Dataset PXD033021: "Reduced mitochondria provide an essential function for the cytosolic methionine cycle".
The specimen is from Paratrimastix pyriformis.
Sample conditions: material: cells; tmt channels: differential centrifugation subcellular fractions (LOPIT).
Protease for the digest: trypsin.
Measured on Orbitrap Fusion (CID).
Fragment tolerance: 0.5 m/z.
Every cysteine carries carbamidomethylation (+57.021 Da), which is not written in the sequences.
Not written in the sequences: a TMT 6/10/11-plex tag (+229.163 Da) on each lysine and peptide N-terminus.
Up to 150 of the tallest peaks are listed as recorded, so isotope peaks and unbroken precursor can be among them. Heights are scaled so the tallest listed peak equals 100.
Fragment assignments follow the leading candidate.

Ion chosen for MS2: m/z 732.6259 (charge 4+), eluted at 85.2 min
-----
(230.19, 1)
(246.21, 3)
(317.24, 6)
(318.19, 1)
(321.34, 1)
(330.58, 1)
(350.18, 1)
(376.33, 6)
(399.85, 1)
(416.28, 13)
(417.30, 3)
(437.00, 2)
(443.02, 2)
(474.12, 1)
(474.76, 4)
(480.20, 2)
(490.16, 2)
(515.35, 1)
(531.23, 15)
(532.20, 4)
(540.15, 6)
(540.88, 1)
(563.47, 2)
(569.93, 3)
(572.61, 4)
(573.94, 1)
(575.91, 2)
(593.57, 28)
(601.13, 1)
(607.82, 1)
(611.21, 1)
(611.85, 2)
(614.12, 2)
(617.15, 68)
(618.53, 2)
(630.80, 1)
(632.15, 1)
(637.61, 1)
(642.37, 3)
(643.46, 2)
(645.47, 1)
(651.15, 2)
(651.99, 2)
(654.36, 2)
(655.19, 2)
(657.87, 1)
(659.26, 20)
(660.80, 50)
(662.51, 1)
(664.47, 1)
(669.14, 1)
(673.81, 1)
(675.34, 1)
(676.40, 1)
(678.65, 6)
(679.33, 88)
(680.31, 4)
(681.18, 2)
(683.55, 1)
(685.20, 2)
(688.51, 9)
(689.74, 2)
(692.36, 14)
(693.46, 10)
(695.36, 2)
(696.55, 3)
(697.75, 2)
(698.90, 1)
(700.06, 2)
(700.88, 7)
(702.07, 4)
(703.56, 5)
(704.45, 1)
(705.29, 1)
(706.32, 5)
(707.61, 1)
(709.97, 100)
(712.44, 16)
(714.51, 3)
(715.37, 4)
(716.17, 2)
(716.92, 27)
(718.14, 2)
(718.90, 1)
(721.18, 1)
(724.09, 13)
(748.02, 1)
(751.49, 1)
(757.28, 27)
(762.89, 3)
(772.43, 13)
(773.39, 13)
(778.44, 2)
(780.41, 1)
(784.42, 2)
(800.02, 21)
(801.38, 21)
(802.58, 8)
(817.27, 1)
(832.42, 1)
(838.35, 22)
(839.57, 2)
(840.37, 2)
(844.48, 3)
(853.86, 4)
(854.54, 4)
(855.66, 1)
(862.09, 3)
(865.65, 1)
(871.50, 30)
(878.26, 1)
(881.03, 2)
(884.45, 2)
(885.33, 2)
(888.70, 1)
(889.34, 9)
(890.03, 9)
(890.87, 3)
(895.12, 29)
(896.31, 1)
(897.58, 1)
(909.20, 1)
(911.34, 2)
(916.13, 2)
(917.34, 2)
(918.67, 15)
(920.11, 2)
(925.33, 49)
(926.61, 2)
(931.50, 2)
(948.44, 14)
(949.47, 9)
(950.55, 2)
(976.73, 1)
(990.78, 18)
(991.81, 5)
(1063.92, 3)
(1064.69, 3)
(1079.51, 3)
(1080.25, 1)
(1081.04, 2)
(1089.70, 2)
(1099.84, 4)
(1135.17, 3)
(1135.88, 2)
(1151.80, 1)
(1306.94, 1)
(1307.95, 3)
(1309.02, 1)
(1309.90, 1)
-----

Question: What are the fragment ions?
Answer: 246.21 [y2], 317.24 [y3], 416.28 [y4], 531.23 [y5], 659.26 [y6], 801.38 [y8], 948.44 [y9], 474.76 [y9^2], 1079.51 [y10], 575.91 [y11^2], 724.09 [b9^2], 772.43 [b10^2], 853.86 [b11^2], 889.34 [b12^2], 593.57 [b12^3], 925.33 [b13^2], 617.15 [b13^3], 990.78 [b14^2], 660.80 [b14^3], 1063.92 [b15^2], 709.97 [b15^3], 1135.17 [b17^2], 757.28 [b17^3], 800.02 [b18^3], 838.35 [b19^3], 871.50 [b20^3], 895.12 [b21^3], 918.67 [b22^3], 642.37 [y6-NH3], 854.54 [b4-H2O], 844.48 [a4], 417.30 [y4+i], 532.20 [y5+i], 802.58 [y8+i], 855.66 [b4-H2O+i], 949.47 [y9+i]

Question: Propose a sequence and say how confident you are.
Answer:
1. VKADRDESSPYAAMM[Oxidation]AAQDVAAR, 0.98